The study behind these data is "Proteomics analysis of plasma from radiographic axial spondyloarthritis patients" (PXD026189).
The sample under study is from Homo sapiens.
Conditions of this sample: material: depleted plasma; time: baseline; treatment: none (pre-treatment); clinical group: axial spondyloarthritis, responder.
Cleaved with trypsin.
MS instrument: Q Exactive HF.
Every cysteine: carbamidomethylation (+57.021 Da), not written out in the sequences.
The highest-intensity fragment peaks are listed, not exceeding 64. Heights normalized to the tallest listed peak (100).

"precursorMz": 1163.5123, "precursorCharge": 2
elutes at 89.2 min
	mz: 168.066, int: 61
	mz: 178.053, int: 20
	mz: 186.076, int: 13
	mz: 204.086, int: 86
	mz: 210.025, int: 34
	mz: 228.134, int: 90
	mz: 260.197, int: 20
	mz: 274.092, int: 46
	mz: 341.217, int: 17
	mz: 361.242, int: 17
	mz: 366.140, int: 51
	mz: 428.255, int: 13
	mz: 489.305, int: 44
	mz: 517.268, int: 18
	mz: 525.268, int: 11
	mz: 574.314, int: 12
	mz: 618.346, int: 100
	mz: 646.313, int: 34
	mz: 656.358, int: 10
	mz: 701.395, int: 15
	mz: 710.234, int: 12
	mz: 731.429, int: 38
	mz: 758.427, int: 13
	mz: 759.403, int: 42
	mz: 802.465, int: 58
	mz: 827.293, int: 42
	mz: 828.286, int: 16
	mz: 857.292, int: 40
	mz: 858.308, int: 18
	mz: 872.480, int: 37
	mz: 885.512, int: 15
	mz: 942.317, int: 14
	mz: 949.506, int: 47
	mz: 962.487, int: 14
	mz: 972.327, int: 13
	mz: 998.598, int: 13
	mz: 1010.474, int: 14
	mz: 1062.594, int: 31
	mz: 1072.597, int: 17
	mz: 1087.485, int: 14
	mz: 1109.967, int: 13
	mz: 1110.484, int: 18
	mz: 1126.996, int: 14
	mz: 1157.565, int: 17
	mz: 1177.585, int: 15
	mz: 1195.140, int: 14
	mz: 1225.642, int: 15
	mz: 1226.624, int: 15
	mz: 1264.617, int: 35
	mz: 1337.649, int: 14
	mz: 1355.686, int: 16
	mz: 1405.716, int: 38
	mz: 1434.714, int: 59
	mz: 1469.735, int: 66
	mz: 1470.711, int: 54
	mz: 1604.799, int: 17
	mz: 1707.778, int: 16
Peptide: VQLSNDFDEYIM[Oxidation]AIEQTIK and an iron(III) ion in place of three protons (+52.911 Da), position not fixed by the fragments
Probability correct: 90%
Observed mass: 2325.010 Da
Ion assignments:
228.134  b2
260.197  y2
341.217  b3
361.242  y3
428.255  b4
489.305  y4
525.268  b5-NH3
618.346  y5
710.234  b6
731.429  y6
802.465  y7
857.292  b7
949.506  y8
972.327  b8
1062.594  y9
1225.642  y10
1337.649  y11-NH3
1405.716  y12-CH4SO
1469.735  y12